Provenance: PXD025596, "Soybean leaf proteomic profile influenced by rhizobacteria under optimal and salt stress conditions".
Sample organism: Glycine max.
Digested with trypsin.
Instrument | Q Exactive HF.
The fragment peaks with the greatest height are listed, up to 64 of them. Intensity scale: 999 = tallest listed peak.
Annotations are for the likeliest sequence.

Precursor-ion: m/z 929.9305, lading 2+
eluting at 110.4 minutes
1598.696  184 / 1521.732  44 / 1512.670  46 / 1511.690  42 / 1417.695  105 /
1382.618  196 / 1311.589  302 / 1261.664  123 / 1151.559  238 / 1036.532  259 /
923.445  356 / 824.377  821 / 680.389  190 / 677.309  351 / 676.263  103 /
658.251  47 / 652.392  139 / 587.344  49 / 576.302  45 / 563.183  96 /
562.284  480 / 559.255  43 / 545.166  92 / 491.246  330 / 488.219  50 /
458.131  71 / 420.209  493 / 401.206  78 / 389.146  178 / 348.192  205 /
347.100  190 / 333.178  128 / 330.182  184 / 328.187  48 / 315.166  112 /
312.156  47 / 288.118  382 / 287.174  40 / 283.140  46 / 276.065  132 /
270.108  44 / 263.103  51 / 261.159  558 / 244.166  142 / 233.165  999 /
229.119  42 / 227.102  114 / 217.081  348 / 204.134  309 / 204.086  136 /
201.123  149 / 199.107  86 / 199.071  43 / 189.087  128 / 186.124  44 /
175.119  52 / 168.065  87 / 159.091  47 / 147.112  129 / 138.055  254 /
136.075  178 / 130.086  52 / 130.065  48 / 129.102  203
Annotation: 233.165 [a2]; 824.377 [y8]; 261.159 [b2]; 420.209 [y4]; 562.284 [y6]; 288.118 [SEA internal]; 923.445 [y9]; 677.309 [y7]; 217.081 [SE internal]; 491.246 [y5]; 204.134 [y2]; 1311.589 [y12]; 1036.532 [y10]; 1151.559 [y11]; 348.192 [b3]; 129.102 [y1-H2O]; 1382.618 [y13]; 347.100 [AC[+57.0215]D internal]; 330.182 [b3-H2O]; 1598.696 [y15]; 389.146 [C[+57.0215]DL internal]; 201.123 [LS internal]; 276.065 [C[+57.0215]D internal]; 147.112 [y1]; 333.178 [y3]; 189.087 [SE-CO internal]; 315.166 [y3-H2O]; 130.086 [y1-NH3]; 263.103 [FD internal]; 488.219 [C[+57.0215]DLV internal]; 328.187 [DLV internal]; 270.108 [SEA-H2O internal]; 186.124 [y2-H2O]; 199.071 [SE-H2O internal]; 229.119 [DL internal]
Best hit: FLSEAC[+57.0215]DLVFDAASEGK (near certain, 99%)
Formula: C81H123N19O29S; Theoretical neutral mass: 1857.8455 Da; Mass error: +0.5 ppm; Precursor neutral mass: 1857.846 Da